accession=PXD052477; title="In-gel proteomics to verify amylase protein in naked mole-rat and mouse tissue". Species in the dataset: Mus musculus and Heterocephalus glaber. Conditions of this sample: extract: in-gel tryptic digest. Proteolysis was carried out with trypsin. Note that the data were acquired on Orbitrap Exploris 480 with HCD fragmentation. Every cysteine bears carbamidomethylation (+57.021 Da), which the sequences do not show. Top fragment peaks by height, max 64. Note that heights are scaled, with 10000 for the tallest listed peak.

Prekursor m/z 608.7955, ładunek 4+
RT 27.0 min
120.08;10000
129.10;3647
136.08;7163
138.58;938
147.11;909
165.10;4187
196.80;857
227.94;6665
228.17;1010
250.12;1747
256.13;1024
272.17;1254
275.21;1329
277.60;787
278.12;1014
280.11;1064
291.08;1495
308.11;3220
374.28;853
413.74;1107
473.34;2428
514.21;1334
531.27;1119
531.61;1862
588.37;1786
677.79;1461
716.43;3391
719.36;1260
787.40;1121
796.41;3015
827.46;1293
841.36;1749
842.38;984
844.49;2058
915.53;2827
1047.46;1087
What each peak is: imm F = 120.08; imm Y = 136.08; y1-H2O = 129.10; y6 = 716.43; b2 = 308.11; y14(2+) = 796.41; y8 = 915.53; y4 = 473.34; y7 = 844.49; y5 = 588.37; b7 = 841.36; internal NY-CO = 250.12; b12(2+) = 677.79; internal PGTEE = 514.21; y2 = 275.21; y7-NH3 = 827.46; y12(2+) = 719.36; y14-H2O(2+) = 787.40; y14(3+) = 531.27; y7-H2O(2+) = 413.74; a2 = 280.11; internal PGT = 256.13; internal NY = 278.12; internal VK = 228.17; y1 = 147.11; y3 = 374.28
Match: FCNYGKAPGTEEYAQQDVVKK [99%]
Mods: only the fixed ones
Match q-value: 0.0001
Residues the ladder does not order: F1-C2, N3-A7, P8-G9, T10-E12